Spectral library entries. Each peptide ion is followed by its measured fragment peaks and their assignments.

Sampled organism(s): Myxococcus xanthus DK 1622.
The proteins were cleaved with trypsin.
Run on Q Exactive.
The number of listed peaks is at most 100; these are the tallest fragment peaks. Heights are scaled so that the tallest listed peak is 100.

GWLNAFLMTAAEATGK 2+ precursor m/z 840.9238
120.081	24	imm. F
129.103	17	y1-H2O
130.066	7	?
132.081	24	?
136.076	17	?
147.113	4	y1
155.082	3	?
155.119	3	?
159.092	28	imm. W
169.097	4	?
169.134	6	?
171.113	5	?
175.120	13	?
183.113	4	?
185.128	5	?
186.087	6	int(NA)
187.087	12	?
197.130	4	?
199.181	12	?
200.140	6	int(LN-CO)
201.087	3	int(AE)
201.124	7	?
204.135	13	y2
211.144	5	?
215.139	7	?
216.114	29	a2
217.134	6	?
228.134	23	int(LN)
240.133	5	?
243.133	5	?
244.108	100	b2
244.132	5	?
244.164	4	?
245.132	5	int(LM)
268.166	4	?
270.125	4	?
272.172	37	?
299.172	11	int(LNA)
301.186	3	?
305.182	17	y3
326.170	4	?
333.155	4	int(NAF)
357.193	12	b3
376.220	16	y4
446.240	4	int(LNAF)
454.212	4	b4-NH3
487.256	4	y5-H2O
497.252	6	?
505.262	14	y5
514.287	4	?
525.246	7	b5-NH3
527.282	5	?
542.275	18	b5
576.303	20	y6
647.334	16	y7
672.310	6	b6-NH3
748.387	34	y8
749.379	5	?
879.419	42	y9
992.507	41	y10
1086.642	5	?
1117.580	12	?
1118.600	5	?
1121.571	5	y11-H2O
1139.579	41	y11
1210.614	15	y12
1324.666	26	y13
Probability correct: 99%

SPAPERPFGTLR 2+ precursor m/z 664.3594
101.071	22	?
104.053	6	?
110.072	32	?
112.087	5	imm. R-NH3
115.087	5	?
120.081	17	imm. F
129.102	22	?
130.086	14	?
136.076	9	?
141.102	8	int(PA-CO)
143.081	4	?
147.113	6	?
157.097	22	a2
157.109	4	y1-H2O
158.093	9	y1-NH3
169.097	14	int(PA)
169.134	5	?
171.112	13	?
175.119	100	y1
183.149	7	?
185.092	35	b2
185.165	9	?
199.179	4	?
201.124	6	?
204.134	4	?
215.138	6	int(TL)
225.124	5	?
227.103	4	int(PE)
228.134	22	a3
232.139	6	?
240.135	6	?
256.129	22	b3
257.138	21	?
285.134	5	?
294.182	5	?
342.179	5	?
353.180	4	b4
366.177	5	?
395.229	6	?
423.751	26	y7++
500.283	5	?
528.282	33	y9-NH3++
536.803	8	y9++
547.251	8	?
549.312	16	?
573.335	5	?
595.812	5	?
635.360	20	?
638.328	5	b6
642.345	22	?
649.356	31	?
655.351	27	precursor-H2O++
655.849	57	precursor-NH3++
690.391	24	y6
757.381	26	?
829.470	5	y7-NH3
888.405	19	?
1055.560	33	y9-NH3
1126.601	18	y10-NH3
1153.594	14	b11
Probability correct: 99%

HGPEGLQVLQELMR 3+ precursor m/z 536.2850
120.081	20	?
129.066	5	?
129.102	19	?
136.076	8	?
137.062	4	?
149.046	5	?
159.092	5	?
167.055	28	?
175.119	18	y1
239.095	5	?
242.150	7	int(LQ)
296.149	6	b6++
299.061	100	?
306.159	8	y2
329.670	5	y5-H2O++
344.975	6	?
359.027	15	?
415.036	21	?
419.243	20	y3
478.203	41	b5
548.288	27	y4
591.286	39	b6
659.319	17	y5-NH3
676.345	53	y5
719.349	57	b7
789.428	43	y6
818.414	23	b8
888.490	28	y7
1016.553	5	y8
Probability correct: 99%

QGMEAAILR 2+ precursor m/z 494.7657
70.066	8	?
72.082	13	?
74.061	2	?
83.061	3	?
84.045	12	imm. E-H2O
84.081	3	?
86.097	100	imm. L/I
87.056	2	?
88.040	2	?
90.056	2	?
101.071	9	a1
102.055	11	imm. E
104.053	19	imm. M
110.072	3	?
112.087	2	imm. R-NH3
113.071	2	?
115.051	4	?
120.081	9	?
125.107	2	?
129.102	5	?
136.076	3	?
140.082	3	?
141.066	2	?
142.123	9	?
147.113	5	?
152.107	5	?
158.092	6	a2
159.092	2	?
168.077	11	b2-H2O
169.061	2	b2-NH3
169.134	4	?
170.117	2	?
171.112	3	?
171.149	4	?
175.119	22	y1
183.112	2	?
184.141	2	?
185.164	3	?
186.087	5	b2
187.108	10	?
187.144	25	?
197.128	5	?
199.107	3	?
199.180	4	int(IL-CO)
201.123	6	?
215.103	8	?
215.139	13	?
221.129	2	?
224.103	4	?
227.175	3	int(IL)
229.118	3	?
230.077	10	?
248.160	2	?
261.091	5	int(ME)
271.176	3	y2-NH3
275.171	2	?
288.202	9	y2
298.212	3	int(AIL)
299.118	2	b3-H2O
300.101	10	b3-NH3
304.162	2	?
315.166	3	?
317.128	2	b3
327.203	2	?
328.186	3	?
332.128	2	int(MEA)
345.213	22	?
389.864	4	?
390.197	3	?
401.286	6	y3
403.230	5	?
428.160	2	b4-H2O
429.143	4	b4-NH3
446.261	5	?
447.216	3	?
472.324	15	y4
485.761	31	precursor-H2O++
500.182	2	b5-NH3
543.361	20	y5
545.332	4	?
560.303	3	?
561.307	3	?
570.234	2	b6-H2O
575.281	2	?
576.279	4	?
577.287	4	?
589.309	4	?
646.330	17	?
654.397	5	y6-H2O
660.360	10	?
672.404	12	y6
759.415	3	?
760.404	2	?
761.396	3	?
773.442	12	?
790.443	2	?
792.398	2	?
803.443	7	y7
860.460	5	y8
874.490	4	?
Probability correct: 99%

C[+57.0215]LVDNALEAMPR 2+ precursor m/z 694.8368
101.072	5	?
102.055	3	imm. E
104.053	3	imm. M
110.072	13	?
112.087	3	imm. R-NH3
120.081	29	?
126.128	4	?
129.103	14	?
130.086	3	?
133.043	11	a1
136.076	12	?
143.118	15	?
147.113	6	?
155.118	8	?
159.091	5	?
161.037	4	?
171.113	14	?
171.149	10	?
173.129	6	?
175.119	22	y1
183.113	13	?
183.149	13	?
185.092	3	?
185.166	5	?
193.097	4	?
199.144	7	?
201.105	7	?
201.123	15	?
203.085	5	?
207.113	7	?
211.145	17	?
212.145	4	?
215.139	4	?
221.091	4	?
229.099	6	?
229.118	12	?
235.107	5	?
240.134	10	?
246.127	100	a2
246.153	4	?
255.145	10	y2-NH3
258.144	7	?
272.172	26	y2
274.122	47	b2
288.203	5	?
318.146	6	?
328.188	7	int(LVD)
329.145	4	int(VDN)
344.141	4	?
345.194	4	a3
367.194	4	?
373.190	13	b3
403.212	6	y3
443.214	4	?
457.222	11	y4-NH3
458.218	4	?
459.209	4	?
474.250	17	y4
488.215	4	b4
497.284	12	?
520.315	5	?
554.305	27	?
556.302	4	?
580.321	4	?
595.322	8	?
603.290	14	y5
611.290	3	?
637.819	13	?
653.374	15	?
656.269	4	b6-NH3
685.353	4	?
685.845	3	?
716.376	23	y6
730.426	4	?
732.380	10	?
733.380	13	?
782.415	15	?
783.419	25	?
784.451	12	?
787.411	11	y7
831.442	8	?
832.448	9	?
858.473	3	?
859.469	4	?
881.483	9	?
882.488	15	?
901.453	17	y8
930.504	3	?
931.512	8	?
982.533	8	?
983.536	17	?
999.457	5	y9-NH3
1016.484	41	y9
1045.536	7	?
1046.540	11	?
1086.578	4	?
1115.552	39	y10
1130.596	4	?
1177.582	8	?
1217.650	5	?
Probability correct: 99%

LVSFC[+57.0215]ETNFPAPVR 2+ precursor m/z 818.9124
115.087	5	?
120.081	47	imm. F
129.103	38	?
130.065	44	?
133.043	21	imm. C(cam)
147.113	4	?
149.133	5	?
155.082	4	?
159.092	41	?
169.097	4	int(PA)
175.120	54	y1
185.165	82	a2
187.108	5	int(VS)
193.122	6	?
197.129	4	int(PV)
199.108	5	?
207.113	32	int(SF-CO)
213.160	45	b2
216.135	6	?
227.444	6	?
235.108	7	int(SF)
276.166	6	?
282.169	36	?
284.186	49	?
290.078	5	int(C[+57.0215]E)
300.189	22	b3
308.108	4	int(FC[+57.0215])
328.169	4	?
333.189	8	?
371.242	28	y3
384.216	4	?
391.127	5	int(C[+57.0215]ET)
395.140	6	int(SFC[+57.0215])
415.722	7	?
442.275	8	y4
508.243	9	?
510.306	5	?
517.764	17	?
521.085	42	?
522.079	6	?
539.331	100	y5
676.342	21	?
686.403	33	y6
705.432	5	?
733.379	8	?
744.363	5	?
800.442	29	y7
830.438	74	?
901.496	36	y8
931.487	8	?
932.486	17	?
1003.422	8	?
1030.531	45	y9
1190.556	67	y10
1336.582	8	?
1337.637	23	y11
1424.662	71	y12
Probability correct: 99%